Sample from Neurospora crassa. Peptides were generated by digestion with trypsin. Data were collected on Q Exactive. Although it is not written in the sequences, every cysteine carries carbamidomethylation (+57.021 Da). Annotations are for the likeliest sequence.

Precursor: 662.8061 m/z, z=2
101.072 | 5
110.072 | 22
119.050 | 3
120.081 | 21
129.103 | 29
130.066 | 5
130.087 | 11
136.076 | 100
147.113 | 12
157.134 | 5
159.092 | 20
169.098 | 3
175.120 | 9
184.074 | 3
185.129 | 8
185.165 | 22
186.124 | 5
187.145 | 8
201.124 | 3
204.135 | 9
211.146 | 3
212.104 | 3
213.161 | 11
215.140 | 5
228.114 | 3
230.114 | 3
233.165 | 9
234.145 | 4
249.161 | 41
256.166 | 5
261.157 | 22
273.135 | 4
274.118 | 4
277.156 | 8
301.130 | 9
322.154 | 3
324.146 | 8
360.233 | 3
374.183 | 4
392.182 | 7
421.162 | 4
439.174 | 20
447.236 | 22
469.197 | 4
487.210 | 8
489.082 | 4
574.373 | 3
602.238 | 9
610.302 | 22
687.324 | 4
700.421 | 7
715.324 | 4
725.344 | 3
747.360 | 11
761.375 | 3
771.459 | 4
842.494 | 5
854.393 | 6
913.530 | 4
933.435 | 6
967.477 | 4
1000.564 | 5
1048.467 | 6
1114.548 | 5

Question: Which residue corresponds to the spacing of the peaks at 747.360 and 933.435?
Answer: Spacing 186.075 -> tryptophan (W), residue mass 186.079.

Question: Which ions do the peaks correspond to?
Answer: y1+ +K 147.113; y2+ +G 204.135; y3+ +G 261.157; y4+ +W 447.236; y5+ +Y 610.302; y6+ +H 747.360; y6++ 374.183; y7+ +W 933.435; y8+ +D 1048.467; b2+ +YL 277.156; b3+ +D 392.182; b5+ +WH 715.324; y1-H2O+ 129.103; y1-NH3+ 130.087; y2-H2O+ 186.124; a2+ 249.161; a5+ 687.324; int HY-CO 273.135; int HY 301.130; int WH 324.146; int DWH 439.174; int WHY 487.210; int DWHY 602.238; immonium H 110.072; immonium Y 136.076; immonium W 159.092

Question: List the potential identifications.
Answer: YLDWHYWGGK (99%)

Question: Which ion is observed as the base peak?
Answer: The ion observed at m/z 136.076 is immonium Y. It represents the immonium ion of tyrosine.